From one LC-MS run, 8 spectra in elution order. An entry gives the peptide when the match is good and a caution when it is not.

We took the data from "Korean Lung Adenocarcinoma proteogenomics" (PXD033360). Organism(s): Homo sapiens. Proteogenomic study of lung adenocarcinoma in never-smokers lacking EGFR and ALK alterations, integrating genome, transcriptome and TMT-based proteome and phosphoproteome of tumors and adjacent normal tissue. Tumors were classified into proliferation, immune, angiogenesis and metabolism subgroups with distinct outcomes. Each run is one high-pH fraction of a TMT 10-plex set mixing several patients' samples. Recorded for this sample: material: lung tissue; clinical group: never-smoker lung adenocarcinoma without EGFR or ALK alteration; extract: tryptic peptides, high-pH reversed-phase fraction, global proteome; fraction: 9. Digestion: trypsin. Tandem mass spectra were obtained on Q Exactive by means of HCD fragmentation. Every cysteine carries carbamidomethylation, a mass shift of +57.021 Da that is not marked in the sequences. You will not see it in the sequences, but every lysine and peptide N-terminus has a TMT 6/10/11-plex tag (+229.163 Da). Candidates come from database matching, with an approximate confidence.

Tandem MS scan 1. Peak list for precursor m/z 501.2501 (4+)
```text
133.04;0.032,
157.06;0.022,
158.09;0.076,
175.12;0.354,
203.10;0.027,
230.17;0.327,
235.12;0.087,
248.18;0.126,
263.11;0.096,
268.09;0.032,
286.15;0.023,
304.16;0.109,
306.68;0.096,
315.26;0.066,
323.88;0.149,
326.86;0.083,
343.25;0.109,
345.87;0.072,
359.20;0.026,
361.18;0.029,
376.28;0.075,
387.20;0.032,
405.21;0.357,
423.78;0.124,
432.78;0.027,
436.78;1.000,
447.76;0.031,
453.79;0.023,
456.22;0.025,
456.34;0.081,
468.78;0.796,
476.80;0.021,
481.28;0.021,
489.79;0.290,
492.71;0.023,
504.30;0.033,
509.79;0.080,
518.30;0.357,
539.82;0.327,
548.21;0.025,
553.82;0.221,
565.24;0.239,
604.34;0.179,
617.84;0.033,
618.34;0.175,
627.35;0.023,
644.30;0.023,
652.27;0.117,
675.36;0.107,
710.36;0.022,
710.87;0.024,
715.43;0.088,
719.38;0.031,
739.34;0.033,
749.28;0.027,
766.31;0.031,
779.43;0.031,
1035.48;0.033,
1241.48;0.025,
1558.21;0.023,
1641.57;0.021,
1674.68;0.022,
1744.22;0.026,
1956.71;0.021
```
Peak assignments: 133.04 C(cam) immonium, 158.09 y1-NH3+, 175.12 y1+, 230.17 intact tag, 286.15 y2-H2O+, 304.16 y2+, 315.26 a1+, 326.86 b6+++, 343.25 b1+, 345.87 b7+++, 387.20 y3-H2O+, 405.21 y3+, 456.34 b2+, 481.28 b6-NH3++, 489.79 b6++, 509.79 b7-NH3++, 518.30 b7++, 548.21 y4-NH3+, 553.82 b8++, 565.24 y4+, 618.34 b9++, 652.27 y5+, 675.36 b10++, 710.36 b11-NH3++, 710.87 b11-NH3++ M+1, 749.28 y6-NH3+, 766.31 y6+
ID: IIHRNDGAENSCTER isolated at M+1
Posterior probability: 99%

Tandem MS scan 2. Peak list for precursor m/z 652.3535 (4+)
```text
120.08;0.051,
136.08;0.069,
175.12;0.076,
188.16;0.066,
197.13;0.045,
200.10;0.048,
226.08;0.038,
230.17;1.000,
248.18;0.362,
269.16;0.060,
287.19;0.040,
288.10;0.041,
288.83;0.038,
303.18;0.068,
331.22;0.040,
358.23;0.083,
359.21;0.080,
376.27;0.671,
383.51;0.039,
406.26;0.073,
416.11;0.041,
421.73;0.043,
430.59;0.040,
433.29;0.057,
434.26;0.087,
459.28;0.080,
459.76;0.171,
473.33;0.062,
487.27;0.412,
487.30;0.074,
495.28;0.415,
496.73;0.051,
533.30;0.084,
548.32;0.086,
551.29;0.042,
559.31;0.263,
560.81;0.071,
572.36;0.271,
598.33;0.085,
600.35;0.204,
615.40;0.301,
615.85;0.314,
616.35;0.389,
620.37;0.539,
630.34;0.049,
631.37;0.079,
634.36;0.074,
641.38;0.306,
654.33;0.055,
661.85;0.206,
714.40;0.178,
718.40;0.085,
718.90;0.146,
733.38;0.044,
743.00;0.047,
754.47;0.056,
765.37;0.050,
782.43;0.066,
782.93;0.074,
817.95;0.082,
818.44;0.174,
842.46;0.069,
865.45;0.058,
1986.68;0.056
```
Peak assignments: 120.08 F immonium, 230.17 intact tag, 331.22 a1+, 358.23 y4-H2O++, 359.21 b1+, 376.27 y1+, 459.28 a2+, 459.76 y6++, 487.27 b2+, 533.30 y7++, 572.36 a3+, 600.35 b3+, 661.85 y9++, 714.40 b4+, 718.40 y10++, 718.90 y10++ M+1, 782.43 y11++, 782.93 y11++ M+1, 817.95 y12++, 818.44 y12++ M+1, 842.46 b5+
ID: EQINQQAQLQEFGQSNRK isolated at M+2
Posterior probability: 98%

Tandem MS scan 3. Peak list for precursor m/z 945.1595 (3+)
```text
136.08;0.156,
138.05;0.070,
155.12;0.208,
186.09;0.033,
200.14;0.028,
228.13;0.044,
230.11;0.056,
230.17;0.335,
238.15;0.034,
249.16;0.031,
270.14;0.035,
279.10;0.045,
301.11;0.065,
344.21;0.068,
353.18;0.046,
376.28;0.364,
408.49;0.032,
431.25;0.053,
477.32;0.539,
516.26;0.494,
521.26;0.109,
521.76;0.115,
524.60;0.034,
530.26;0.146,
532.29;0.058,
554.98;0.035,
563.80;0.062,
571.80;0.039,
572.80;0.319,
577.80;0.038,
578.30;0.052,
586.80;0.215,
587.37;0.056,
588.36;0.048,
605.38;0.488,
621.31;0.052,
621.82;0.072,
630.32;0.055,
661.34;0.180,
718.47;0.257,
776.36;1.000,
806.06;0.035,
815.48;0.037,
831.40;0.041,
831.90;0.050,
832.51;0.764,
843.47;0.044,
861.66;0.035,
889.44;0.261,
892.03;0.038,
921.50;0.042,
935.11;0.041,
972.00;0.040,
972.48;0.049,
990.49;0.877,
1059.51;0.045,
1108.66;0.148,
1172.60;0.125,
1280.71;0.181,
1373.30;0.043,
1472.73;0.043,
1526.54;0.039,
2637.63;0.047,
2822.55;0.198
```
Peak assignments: 136.08 Y immonium, 186.09 QG internal, 200.14 IN-CO internal, 228.13 IN internal, 230.11 TQ internal, 230.17 intact tag, 279.10 DY internal, 301.11 QGD internal, 344.21 b1+, 376.28 y1+, 431.25 b2+, 477.32 y2+, 532.29 b3+, 587.37 y3-H2O+, 588.36 y3-NH3+, 605.38 y3+, 661.34 b4+, 718.47 y4+, 776.36 b5+, 815.48 y5-NH3+, 832.51 y5+, 889.44 b6+, 972.48 b7-CH4SO+, 1059.51 b8-CH4SO+, 1108.66 y7+, 1172.60 b9-CH4SO+, 1280.71 y9+
ID: NSTEDIM[Oxidation]SLSTQGDYINLQTK isolated at M+1
Posterior probability: 90%

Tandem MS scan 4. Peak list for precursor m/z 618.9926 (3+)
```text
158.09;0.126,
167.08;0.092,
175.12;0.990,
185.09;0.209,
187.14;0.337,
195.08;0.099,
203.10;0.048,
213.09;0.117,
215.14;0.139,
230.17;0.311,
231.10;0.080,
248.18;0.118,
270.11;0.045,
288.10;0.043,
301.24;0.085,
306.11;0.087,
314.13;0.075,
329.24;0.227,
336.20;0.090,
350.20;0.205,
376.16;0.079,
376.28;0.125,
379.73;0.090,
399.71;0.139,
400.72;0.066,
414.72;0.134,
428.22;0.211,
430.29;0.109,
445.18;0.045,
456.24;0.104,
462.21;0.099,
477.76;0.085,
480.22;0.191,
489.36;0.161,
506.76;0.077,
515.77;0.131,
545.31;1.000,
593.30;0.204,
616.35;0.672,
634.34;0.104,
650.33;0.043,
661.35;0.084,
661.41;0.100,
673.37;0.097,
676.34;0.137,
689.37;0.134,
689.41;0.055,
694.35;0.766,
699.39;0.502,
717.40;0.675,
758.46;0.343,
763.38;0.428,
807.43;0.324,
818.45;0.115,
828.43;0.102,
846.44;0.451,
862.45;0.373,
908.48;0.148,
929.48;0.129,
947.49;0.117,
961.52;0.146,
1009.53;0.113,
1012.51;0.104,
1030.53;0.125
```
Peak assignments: 158.09 y1-NH3+, 175.12 y1+, 185.09 TT-H2O internal, 187.14 TI-CO internal, 203.10 TT internal, 213.09 TE-H2O internal, 215.14 TI internal, 230.17 intact tag, 231.10 TE internal, 288.10 SW[Dioxidation]-H2O internal, 301.24 a1+, 306.11 SW[Dioxidation] internal, 329.24 b1+, 376.16 y2-NH3+, 430.29 b2+, 462.21 y3-H2O+, 480.22 y3+, 545.31 b3+, 593.30 y4+, 616.35 b4+, 676.34 y5-H2O+, 694.35 y5+, 699.39 b5-H2O+, 717.40 b5+, 807.43 y6+, 818.45 a6+, 828.43 b6-H2O+, 846.44 b6+, 908.48 y7+, 929.48 b7-H2O+, 947.49 b7+, 1009.53 y8+, 1030.53 b8-H2O+
ID: VTDATETTITISW[Dioxidation]R
Posterior probability: 90%

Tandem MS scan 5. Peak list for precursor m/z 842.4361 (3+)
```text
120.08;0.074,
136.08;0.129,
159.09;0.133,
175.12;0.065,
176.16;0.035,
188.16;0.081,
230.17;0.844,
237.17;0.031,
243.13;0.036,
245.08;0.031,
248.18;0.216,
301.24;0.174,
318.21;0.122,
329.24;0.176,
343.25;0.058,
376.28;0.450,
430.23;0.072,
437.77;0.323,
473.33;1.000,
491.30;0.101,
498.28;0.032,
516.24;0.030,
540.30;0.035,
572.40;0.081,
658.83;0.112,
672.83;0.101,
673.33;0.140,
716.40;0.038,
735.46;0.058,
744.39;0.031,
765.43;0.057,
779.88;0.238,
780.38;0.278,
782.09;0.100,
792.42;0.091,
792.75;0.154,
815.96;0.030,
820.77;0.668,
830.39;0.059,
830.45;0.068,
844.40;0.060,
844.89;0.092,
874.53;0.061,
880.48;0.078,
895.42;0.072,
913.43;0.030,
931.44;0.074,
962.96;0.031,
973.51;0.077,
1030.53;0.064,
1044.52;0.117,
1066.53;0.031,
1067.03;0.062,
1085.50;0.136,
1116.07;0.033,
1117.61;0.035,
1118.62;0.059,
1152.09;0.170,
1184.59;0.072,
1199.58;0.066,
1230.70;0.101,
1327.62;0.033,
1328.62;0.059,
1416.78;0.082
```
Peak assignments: 159.09 W immonium, 230.17 intact tag, 301.24 a1+, 329.24 b1+, 376.28 y1+, 437.77 y5++, 491.30 y2+, 765.43 y10++, 815.96 y11++, 820.77 prec-CH4SO+++, 874.53 y5+, 880.48 y12++, 931.44 b6-CH4SO+, 1044.52 b7-CH4SO+, 1117.61 y7+, 1118.62 y7+ M+1, 1230.70 y8+, 1416.78 y9+
ID: VCM[Oxidation]EETLWLQDNIRDK isolated at M+1
Posterior probability: 99%

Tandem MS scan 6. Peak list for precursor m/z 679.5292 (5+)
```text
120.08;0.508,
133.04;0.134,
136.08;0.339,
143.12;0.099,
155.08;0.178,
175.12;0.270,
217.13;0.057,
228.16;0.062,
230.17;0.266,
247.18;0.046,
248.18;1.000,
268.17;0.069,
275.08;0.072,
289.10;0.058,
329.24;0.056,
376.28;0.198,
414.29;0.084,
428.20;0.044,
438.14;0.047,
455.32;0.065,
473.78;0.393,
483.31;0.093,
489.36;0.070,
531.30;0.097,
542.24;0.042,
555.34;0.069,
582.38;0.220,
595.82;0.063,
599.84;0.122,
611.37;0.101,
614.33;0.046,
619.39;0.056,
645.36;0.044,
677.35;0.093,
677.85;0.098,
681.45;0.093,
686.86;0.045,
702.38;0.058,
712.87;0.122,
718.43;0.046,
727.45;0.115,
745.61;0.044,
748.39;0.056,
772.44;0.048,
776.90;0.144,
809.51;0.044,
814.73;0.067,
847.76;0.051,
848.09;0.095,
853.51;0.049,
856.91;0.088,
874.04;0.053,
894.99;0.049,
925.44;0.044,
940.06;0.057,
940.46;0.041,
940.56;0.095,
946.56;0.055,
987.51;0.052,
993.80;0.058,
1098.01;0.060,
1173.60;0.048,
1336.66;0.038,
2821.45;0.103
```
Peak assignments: 120.08 F immonium, 133.04 C(cam) immonium, 136.08 Y immonium, 175.12 y1+, 230.17 intact tag, 268.17 PGL internal, 289.10 CGA internal, 428.20 PGLC internal, 438.14 CNY internal, 473.78 y7++, 531.30 y8++, 542.24 PGLCN internal, 555.34 y4-NH3+, 595.82 y9++, 677.35 y10++, 677.85 y10++ M+1, 712.87 y11++, 748.39 y12++, 776.90 y13++, 856.91 y14++, 925.44 y15++, 946.56 y7+, 1098.01 y18-H2O++, 1173.60 y9-NH3+, 1336.66 y10-NH3+
ID: FPGLCNYVFSEHCGAAYEDFNIQLRR isolated at M+1
Posterior probability: 90%

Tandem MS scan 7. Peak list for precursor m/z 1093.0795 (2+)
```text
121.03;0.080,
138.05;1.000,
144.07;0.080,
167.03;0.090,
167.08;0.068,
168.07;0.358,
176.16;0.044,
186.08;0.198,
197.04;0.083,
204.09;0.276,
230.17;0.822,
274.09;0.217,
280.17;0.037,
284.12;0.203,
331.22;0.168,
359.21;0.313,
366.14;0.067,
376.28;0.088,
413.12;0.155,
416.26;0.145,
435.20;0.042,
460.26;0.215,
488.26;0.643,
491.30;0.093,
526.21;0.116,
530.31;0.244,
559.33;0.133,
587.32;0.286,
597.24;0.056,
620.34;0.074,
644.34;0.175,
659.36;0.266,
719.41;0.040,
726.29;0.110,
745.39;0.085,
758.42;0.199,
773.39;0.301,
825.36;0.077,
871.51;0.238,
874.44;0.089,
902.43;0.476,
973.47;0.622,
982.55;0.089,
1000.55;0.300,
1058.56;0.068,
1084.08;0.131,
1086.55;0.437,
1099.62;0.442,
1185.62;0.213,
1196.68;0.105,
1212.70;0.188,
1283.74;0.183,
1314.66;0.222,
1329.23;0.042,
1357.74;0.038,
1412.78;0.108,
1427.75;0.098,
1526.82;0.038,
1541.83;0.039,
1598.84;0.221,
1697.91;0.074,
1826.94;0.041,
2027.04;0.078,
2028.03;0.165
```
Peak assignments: 230.17 intact tag, 331.22 a1+, 359.21 b1+, 376.28 y1+, 460.26 a2+, 488.26 b2+, 530.31 y3+, 559.33 a3+, 587.32 b3+, 644.34 b4+, 659.36 y4+, 745.39 a5+, 758.42 y5+, 773.39 b5+, 871.51 y6+, 874.44 a6+, 902.43 b6+, 973.47 b7+, 1000.55 y7+, 1058.56 a8+, 1084.08 prec-H2O++, 1086.55 b8+, 1099.62 y8+, 1185.62 b9+, 1212.70 y9+, 1283.74 y10+, 1314.66 b10+, 1412.78 y11+, 1427.75 b11+, 1526.82 b12+, 1541.83 y12+, 1598.84 y13+, 1697.91 y14+, 1826.94 y15+
ID: EEVGEEAIVELVEN[Ammonia-loss]GK
Posterior probability: 40%

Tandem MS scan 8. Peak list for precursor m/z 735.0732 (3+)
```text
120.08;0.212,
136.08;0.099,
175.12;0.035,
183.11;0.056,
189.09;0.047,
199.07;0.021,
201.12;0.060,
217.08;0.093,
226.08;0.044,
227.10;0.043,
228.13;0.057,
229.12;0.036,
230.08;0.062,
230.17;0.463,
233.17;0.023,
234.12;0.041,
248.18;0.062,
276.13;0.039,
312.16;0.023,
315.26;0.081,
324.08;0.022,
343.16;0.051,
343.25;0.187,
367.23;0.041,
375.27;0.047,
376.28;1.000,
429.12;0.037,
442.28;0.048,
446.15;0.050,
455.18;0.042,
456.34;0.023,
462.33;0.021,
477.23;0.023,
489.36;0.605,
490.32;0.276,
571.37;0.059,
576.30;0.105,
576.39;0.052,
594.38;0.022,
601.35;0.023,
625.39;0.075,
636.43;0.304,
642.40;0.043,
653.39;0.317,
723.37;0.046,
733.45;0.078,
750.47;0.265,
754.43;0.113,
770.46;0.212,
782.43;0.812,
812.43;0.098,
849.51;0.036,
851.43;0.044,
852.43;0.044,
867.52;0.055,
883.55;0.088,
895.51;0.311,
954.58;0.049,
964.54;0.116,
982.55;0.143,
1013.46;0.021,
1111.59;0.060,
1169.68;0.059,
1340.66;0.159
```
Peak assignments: 120.08 F immonium, 136.08 Y immonium, 183.11 LS-H2O internal, 189.09 SE-CO internal, 199.07 SE-H2O internal, 201.12 LS internal, 217.08 SE internal, 228.13 LN internal, 229.12 DL internal, 230.08 ND internal, 230.17 intact tag, 315.26 a1+, 343.16 NDL internal, 343.25 b1+, 367.23 y4-NH3++, 376.28 y1+, 446.15 SEND internal, 462.33 a2+, 489.36 y2+, 490.32 b2+, 625.39 a3+, 636.43 y3+, 653.39 b3+, 733.45 y4-NH3+, 750.47 y4+, 754.43 a4+, 782.43 b4+, 867.52 a5+, 895.51 b5+, 964.54 b6-H2O+, 982.55 b6+, 1111.59 b7+, 1340.66 b9+
ID: LFYELSENDLNFIK
Posterior probability: 99%